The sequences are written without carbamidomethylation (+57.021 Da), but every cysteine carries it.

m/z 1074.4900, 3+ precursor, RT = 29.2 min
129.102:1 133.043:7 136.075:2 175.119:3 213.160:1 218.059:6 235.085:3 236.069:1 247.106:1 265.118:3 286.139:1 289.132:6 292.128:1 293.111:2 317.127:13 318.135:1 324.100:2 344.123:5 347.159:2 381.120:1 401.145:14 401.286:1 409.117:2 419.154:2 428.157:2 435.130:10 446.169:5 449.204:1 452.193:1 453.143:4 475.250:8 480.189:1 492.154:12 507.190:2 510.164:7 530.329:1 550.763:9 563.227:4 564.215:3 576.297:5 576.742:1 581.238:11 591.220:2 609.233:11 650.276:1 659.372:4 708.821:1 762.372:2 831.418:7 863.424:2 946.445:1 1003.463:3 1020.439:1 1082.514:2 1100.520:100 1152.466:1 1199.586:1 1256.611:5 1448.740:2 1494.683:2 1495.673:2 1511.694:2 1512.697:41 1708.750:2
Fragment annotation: 175.119 = y1; 401.286 = y3; 530.329 = y4; 659.372 = y5; 831.418 = y7; 946.445 = y8; 1003.463 = y9; 1100.520 = y10; 550.763 = y10 2+; 1199.586 = y11; 1256.611 = y12; 708.821 = y13 2+; 1708.750 = y15; 1082.514 = y10-H2O; 1495.673 = b12-H2O; 317.127 = int. CGV; 381.120 = int. YCG; 435.130 = int. EYC-H2O; 453.143 = int. EYC; 480.189 = int. YCGV; 510.164 = int. EYCG; 133.043 = C(cam) immonium; 136.075 = Y immonium
Putative peptide: NGNKFYSEKECREYCGVPGDGDEELLR
Confidence: high
PTMs: only the fixed ones | Elemental formula: C135H205N39O49S2 | Share of listed intensity explained: 52% | Source protein: Protein AMBP (AMBP, P02760) | Neutral mass: 3220.448 Da | Residues whose order the peaks leave open: N1-R12, E13-Y14, G21-D22

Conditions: Taxonomy: Homo sapiens. The sample: material: urine; clinical group: healthy; extract: protein fraction (ultrafiltration retentate, digested); fraction: fraction 3-5; method: LC-MS/MS, Q Exactive. Method used for fragmentation: HCD.